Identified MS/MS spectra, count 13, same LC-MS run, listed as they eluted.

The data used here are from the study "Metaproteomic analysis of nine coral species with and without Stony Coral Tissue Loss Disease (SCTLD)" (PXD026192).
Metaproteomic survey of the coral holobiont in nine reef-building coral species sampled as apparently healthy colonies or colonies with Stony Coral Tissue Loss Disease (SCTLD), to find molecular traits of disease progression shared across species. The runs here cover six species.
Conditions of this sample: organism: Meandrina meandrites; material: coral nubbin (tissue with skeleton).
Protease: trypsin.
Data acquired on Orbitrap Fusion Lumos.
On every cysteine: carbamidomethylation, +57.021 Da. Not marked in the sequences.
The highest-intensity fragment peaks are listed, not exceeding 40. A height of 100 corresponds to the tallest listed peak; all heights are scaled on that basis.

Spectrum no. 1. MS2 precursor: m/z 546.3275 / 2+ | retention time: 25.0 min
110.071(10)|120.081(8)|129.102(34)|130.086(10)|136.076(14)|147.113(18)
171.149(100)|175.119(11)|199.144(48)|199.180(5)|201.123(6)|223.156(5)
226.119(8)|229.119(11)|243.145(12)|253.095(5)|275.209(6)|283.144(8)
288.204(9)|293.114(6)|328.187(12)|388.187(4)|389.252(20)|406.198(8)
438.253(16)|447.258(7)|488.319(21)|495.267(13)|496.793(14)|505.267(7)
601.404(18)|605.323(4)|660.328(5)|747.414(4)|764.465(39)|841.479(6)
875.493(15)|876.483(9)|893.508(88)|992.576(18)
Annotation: y_1 147.113 | y_2 275.209 | y_3 389.252 | y_4 488.319 | y_5 601.404 | y_6 764.465 | y_7 893.508 | y_7 2+ 447.258 | y_8 992.576 | y_8 2+ 496.793 | b_2 199.144 | b_3 328.187 | y_1-H2O 129.102 | y_1-NH3 130.086 | y_7-H2O 875.493 | y_7-NH3 876.483 | y_7-H2O 2+ 438.253 | a_2 171.149 | VE-CO internal 201.123 | VE internal 229.119 | NK internal 243.145 | EY internal 293.114 | EYL-H2O internal 388.187 | EYL internal 406.198 | VEYL internal 505.267 | imm Y 136.076
Proposed peptide: VVEYLVNKK
Match confidence: confident
Modifications: none
Observed mass: 1090.640 Da

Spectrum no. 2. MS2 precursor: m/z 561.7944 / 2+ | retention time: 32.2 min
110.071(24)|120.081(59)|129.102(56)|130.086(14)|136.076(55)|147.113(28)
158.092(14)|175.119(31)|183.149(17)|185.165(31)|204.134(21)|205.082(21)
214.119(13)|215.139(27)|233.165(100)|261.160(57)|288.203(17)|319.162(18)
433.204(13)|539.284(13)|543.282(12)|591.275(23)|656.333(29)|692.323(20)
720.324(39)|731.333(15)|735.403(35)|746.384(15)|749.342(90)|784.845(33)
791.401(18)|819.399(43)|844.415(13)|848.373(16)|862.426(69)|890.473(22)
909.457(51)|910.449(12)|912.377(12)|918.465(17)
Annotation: y_1 147.113 | y_2 204.134 | y_3 319.162 | y_4 433.204 | y_6 591.275 | y_7 692.323 | y_8 749.342 | y_9 862.426 | b_2 261.160 | y_1-H2O 129.102 | y_1-NH3 130.086 | y_8-H2O 731.333 | y_9-H2O 844.415 | a_2 233.165 | imm F 120.081
Proposed peptide: LFIGTSANDGK
Match confidence: confident
Modifications: none
Observed mass: 1121.574 Da

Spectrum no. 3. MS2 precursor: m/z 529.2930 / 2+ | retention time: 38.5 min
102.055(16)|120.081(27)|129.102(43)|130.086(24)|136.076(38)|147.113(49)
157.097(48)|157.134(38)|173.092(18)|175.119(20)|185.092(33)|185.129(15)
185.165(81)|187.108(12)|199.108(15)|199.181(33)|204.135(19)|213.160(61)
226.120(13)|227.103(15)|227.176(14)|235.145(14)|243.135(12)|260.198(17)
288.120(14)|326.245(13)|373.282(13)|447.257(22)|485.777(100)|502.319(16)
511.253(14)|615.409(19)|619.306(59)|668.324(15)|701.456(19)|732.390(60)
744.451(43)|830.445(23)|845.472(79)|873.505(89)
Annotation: y_1 147.113 | y_2 260.198 | y_3 373.282 | y_5 615.409 | y_6 744.451 | y_8 2+ 485.777 | b_2 185.092 | y_1-H2O 129.102 | y_1-NH3 130.086 | a_2 157.097 | imm E 102.055
Proposed peptide: SPEEIELIK
Match confidence: confident
Modifications: none
Observed mass: 1056.571 Da

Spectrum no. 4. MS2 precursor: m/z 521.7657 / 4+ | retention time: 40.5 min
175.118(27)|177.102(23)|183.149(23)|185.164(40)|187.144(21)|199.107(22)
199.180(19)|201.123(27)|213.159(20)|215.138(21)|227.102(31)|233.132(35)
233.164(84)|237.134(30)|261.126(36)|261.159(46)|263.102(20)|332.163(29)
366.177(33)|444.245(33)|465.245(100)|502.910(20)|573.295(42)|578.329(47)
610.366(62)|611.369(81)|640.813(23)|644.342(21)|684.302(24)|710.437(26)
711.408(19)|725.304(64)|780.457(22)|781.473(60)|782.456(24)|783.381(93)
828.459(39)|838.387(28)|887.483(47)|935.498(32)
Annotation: y_9 887.483 | y_9 2+ 444.245 | y_12 2+ 640.813 | y_14 3+ 502.910 | b_2 237.134 | b_3 366.177 | b_4 465.245 | b_5 578.329
Proposed peptide: HVEVIPEFDMPGHGHAAIK
Match confidence: probable
Modifications: none
Observed mass: 2083.034 Da

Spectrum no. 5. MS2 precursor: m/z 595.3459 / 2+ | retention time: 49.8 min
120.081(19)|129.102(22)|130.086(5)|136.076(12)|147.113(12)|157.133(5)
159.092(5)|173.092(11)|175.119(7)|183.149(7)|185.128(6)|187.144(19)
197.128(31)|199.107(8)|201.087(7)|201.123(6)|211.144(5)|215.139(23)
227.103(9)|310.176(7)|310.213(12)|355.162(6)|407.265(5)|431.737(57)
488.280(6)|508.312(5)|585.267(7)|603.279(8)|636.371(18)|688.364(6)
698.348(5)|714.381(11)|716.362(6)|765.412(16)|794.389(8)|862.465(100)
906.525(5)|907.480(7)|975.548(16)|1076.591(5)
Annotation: y_1 147.113 | y_3 407.265 | y_4 508.312 | y_6 636.371 | y_7 765.412 | y_8 862.465 | y_8 2+ 431.737 | y_9 975.548 | y_9 2+ 488.280 | y_10 1076.591 | b_2 215.139 | y_1-H2O 129.102 | y_1-NH3 130.086 | y_6-NH3 2+ 310.176 | b_2-H2O 197.128 | b_3-H2O 310.213 | a_2 187.144 | AT internal 173.092 | LP-CO internal 183.149 | PE-CO internal 199.107 | LP internal 211.144 | PE internal 227.103 | PEGA internal 355.162 | PEGATF internal 603.279 | imm F 120.081
Proposed peptide: LTLPEGATFLK
Match confidence: confident
Modifications: none
Observed mass: 1188.677 Da

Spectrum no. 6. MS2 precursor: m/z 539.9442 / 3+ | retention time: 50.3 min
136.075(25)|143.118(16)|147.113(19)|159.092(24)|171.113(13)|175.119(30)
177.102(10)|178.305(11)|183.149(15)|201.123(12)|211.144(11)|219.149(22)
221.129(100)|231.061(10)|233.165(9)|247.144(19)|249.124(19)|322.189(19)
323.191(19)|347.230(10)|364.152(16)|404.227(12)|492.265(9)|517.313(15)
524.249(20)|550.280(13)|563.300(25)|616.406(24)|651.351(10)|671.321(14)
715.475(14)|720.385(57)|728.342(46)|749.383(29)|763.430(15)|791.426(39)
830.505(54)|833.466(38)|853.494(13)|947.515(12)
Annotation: y_1 175.119 | y_4 524.249 | y_5 671.321 | y_6 728.342 | b_6 720.385 | b_7 791.426 | b_9 947.515 | a_7 763.430
Proposed peptide: FARPTFAVGFSFDR
Match confidence: probable
Modifications: none
Observed mass: 1616.811 Da

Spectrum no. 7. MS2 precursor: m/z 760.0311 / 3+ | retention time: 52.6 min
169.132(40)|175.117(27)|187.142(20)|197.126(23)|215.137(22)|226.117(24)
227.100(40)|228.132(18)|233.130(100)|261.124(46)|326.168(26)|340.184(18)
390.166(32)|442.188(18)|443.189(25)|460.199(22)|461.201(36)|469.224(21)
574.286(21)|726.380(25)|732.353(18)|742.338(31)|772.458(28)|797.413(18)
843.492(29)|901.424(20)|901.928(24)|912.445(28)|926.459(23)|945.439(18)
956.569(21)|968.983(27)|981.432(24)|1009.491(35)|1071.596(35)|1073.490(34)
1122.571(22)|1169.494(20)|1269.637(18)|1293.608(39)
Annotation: y_7 726.380 | y_8 797.413 | y_9 926.459 | y_10 1073.490 | y_16 2+ 901.424 | b_2 261.124 | b_3 390.166 | y_10-CH4SO 1009.491 | y_11-CH4SO 1122.571 | y_12-CH4SO 1269.637 | b_2-CH4SO 197.126 | b_3-CH4SO 326.168 | a_2 233.130 | PEL internal 340.184 | IM(ox)EA internal 461.201 | PELE internal 469.224 | y_16 2+ isotope 901.928
Proposed peptide: M(ox)LESPELEFIM(ox)EAHNGLSAK
Match confidence: probable
Modifications: oxidation on M1 and oxidation on M11
Observed mass: 2277.071 Da

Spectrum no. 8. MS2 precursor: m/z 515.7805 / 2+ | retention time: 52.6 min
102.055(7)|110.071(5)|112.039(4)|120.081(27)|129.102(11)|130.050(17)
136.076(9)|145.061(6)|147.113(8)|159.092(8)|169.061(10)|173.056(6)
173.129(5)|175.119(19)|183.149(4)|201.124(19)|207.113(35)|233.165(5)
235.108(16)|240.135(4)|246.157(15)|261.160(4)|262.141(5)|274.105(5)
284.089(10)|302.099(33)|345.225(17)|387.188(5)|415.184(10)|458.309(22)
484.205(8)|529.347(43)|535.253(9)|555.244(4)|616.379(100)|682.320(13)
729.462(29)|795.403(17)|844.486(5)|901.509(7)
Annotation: y_1 175.119 | y_2 246.157 | y_3 345.225 | y_4 458.309 | y_5 529.347 | y_6 616.379 | y_7 729.462 | y_8 844.486 | y_9 901.509 | b_1 130.050 | b_3 302.099 | b_4 415.184 | b_2-H2O 169.061 | b_3-H2O 284.089 | b_5-H2O 484.205 | b_6-H2O 555.244 | a_1 102.055 | a_3 274.105 | a_4 387.188 | GD-CO internal 145.061 | GD internal 173.056 | LS-CO internal 173.129 | LS internal 201.124
Proposed peptide: (ac)-SGDLSALVAR
Match confidence: confident
Modifications: acetylation on the N-terminus
Observed mass: 1029.546 Da

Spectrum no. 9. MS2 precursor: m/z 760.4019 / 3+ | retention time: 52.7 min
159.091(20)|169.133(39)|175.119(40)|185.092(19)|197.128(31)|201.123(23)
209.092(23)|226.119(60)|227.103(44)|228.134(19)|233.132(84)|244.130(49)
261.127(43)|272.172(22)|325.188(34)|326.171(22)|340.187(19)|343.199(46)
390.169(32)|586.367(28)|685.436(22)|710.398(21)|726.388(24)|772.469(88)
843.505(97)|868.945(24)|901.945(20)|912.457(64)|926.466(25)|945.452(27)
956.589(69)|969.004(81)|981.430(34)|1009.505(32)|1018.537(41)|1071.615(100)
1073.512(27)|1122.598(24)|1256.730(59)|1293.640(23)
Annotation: y_1 175.119 | y_5 586.367 | y_6 685.436 | y_7 772.469 | y_8 843.505 | y_9 956.589 | y_10 1071.615 | y_12 1256.730 | y_13 2+ 710.398 | y_16 2+ 868.945 | y_17 2+ 912.457 | y_18 2+ 969.004 | y_19 2+ 1018.537 | b_2 244.130 | b_3 343.199 | b_2-H2O 226.119 | b_2-NH3 227.103 | b_3-H2O 325.188 | b_3-NH3 326.171 | LS internal 201.123
Proposed peptide: DKVLSSDDYGKDLASVNALLR
Match confidence: confident
Modifications: none
Observed mass: 2278.184 Da
Another precursor seems to contribute: M(ox)LESPELEFIM(ox)EAHNGLSAK [z=3] - b_2 261.127 | b_3 390.169 | y_7 726.388 | y_9 926.466 | y_10 1073.512

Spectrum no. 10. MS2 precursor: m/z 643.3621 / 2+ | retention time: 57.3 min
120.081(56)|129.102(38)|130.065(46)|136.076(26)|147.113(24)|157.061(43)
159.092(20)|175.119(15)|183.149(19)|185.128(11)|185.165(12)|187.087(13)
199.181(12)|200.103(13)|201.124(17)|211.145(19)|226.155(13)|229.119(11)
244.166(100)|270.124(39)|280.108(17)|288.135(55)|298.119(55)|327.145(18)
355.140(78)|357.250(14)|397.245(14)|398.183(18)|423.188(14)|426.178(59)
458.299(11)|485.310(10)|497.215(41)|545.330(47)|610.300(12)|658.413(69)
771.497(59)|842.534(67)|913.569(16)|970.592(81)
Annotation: y_1 147.113 | y_2 244.166 | y_3 357.250 | y_4 458.299 | y_5 545.330 | y_6 658.413 | y_7 771.497 | y_8 842.534 | y_9 913.569 | y_10 970.592 | y_1-H2O 129.102 | y_2-H2O 226.155 | b_2-H2O 298.119 | b_3-H2O 355.140 | b_4-H2O 426.178 | b_5-H2O 497.215 | b_6-H2O 610.300 | a_2 288.135 | LP-CO internal 183.149 | AL internal 185.128 | GAA internal 200.103 | LS internal 201.124 | LP internal 211.145 | imm W 159.092
Proposed peptide: EWGAALLSTLPK
Match confidence: confident
Modifications: none
Observed mass: 1284.710 Da

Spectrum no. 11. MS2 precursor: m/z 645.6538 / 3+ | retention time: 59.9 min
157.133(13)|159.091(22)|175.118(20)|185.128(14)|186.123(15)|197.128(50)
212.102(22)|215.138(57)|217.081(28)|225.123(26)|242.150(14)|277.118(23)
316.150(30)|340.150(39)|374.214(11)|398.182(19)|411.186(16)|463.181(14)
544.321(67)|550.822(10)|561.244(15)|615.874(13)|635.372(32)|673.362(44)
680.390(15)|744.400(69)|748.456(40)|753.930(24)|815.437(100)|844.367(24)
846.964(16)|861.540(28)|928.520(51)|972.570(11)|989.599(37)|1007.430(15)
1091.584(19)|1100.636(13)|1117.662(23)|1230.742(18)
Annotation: y_1 175.118 | y_3 374.214 | y_5 544.321 | y_6 673.362 | y_7 744.400 | y_8 815.437 | y_9 928.520 | y_10 1091.584 | b_2 217.081 | b_3 316.150 | b_7 844.367 | b_8 1007.430 | IA-CO internal 157.133 | IA internal 185.128 | PN internal 212.102 | LQ internal 242.150 | PNW internal 398.182 | PNWY internal 561.244 | imm W 159.091
Proposed peptide: TDVMPNWYIAAEGLQAR
Match confidence: confident
Modifications: none
Observed mass: 1933.940 Da

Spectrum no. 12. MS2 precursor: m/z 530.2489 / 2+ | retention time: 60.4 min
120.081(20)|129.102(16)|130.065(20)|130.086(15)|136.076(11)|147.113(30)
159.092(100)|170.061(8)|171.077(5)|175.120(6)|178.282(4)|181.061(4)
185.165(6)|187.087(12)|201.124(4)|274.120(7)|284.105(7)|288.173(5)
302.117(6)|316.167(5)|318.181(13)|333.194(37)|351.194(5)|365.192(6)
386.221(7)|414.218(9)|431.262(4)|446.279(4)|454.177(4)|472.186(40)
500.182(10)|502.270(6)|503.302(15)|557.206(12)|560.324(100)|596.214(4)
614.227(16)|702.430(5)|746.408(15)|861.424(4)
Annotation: y_1 147.113 | y_2 333.194 | y_3 446.279 | y_4 503.302 | y_5 560.324 | y_6 746.408 | y_7 861.424 | b_4 500.182 | b_5 557.206 | b_6 614.227 | y_1-H2O 129.102 | y_1-NH3 130.086 | y_2-NH3 316.167 | y_6-NH3 2+ 365.192 | b_2-H2O 181.061 | b_6-H2O 596.214 | a_2 171.077 | a_4 472.186 | DW-CO internal 274.120 | DW internal 302.117 | WGGL internal 414.218 | imm W 159.092
Proposed peptide: (pyro)-QSDWGGLWK
Match confidence: confident
Modifications: cyclisation to pyroglutamate on the N-terminus
Observed mass: 1058.483 Da

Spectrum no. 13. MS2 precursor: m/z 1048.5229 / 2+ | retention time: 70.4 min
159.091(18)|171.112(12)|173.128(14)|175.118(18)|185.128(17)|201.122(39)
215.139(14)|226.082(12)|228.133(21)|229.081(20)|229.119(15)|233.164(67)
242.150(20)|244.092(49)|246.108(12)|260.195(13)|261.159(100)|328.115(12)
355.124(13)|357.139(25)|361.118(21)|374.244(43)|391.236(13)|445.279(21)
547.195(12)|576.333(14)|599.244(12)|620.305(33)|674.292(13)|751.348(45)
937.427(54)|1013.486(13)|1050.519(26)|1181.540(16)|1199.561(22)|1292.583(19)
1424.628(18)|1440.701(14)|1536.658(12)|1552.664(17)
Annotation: y_2 260.195 | y_3 391.236 | y_5 620.305 | y_6 751.348 | y_7 937.427 | y_8 1050.519 | y_9 1181.540 | y_11 1424.628 | b_2 261.159 | b_3 374.244 | b_4 445.279 | y_10-NH3 1292.583 | a_2 233.164 | AV internal 171.112 | LA internal 185.128 | VQ internal 228.133 | QD internal 244.092 | MND internal 361.118 | WMND internal 547.195 | imm W 159.091
Proposed peptide: FLLAVQDQMLWMNDMLK
Match confidence: confident
Modifications: none
Observed mass: 2095.031 Da